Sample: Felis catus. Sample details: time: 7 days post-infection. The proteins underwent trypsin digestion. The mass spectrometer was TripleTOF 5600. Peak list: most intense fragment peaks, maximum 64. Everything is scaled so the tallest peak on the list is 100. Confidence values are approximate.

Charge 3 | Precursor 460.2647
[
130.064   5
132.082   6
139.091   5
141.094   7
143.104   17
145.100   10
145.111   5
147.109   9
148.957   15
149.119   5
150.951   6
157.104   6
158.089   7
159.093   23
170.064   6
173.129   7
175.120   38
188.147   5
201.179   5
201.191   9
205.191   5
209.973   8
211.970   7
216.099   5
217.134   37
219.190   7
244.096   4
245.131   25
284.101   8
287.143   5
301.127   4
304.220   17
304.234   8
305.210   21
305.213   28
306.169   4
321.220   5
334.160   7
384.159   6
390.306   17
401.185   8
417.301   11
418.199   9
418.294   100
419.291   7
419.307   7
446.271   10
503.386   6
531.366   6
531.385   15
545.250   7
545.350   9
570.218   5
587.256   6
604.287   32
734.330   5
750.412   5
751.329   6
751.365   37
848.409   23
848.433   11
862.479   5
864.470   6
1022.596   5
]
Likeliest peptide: [+304.2054]-LLPFWNER
Reliability: 99%
Mods: an iTRAQ 8-plex tag on the N-terminus
Backbone bonds with an ion: 6 of 7
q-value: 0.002
From protein: Phosphoglycerate mutase (BPGM, A0ABI7WVX1)
Protein positions: 165-172
Precursor neutral mass: 1377.772 Da
Order not fixed by the main ion series: N6-E7
Assignments: 158.09 y(1)-NH3, 159.09 W immonium, 175.12 y(1), 216.10 int. NE-CO, 217.13 int. PF-CO, 244.10 int. NE, 245.13 int. PF, 305.21 whole tag, 390.31 a(1), 401.19 y(3)-NH3, 418.20 y(3), 418.29 b(1), 503.39 a(2), 531.39 b(2), 545.25 int. PFWN, 587.26 y(4)-NH3, 604.29 y(4), 734.33 y(5)-NH3, 751.37 y(5), 848.41 y(6)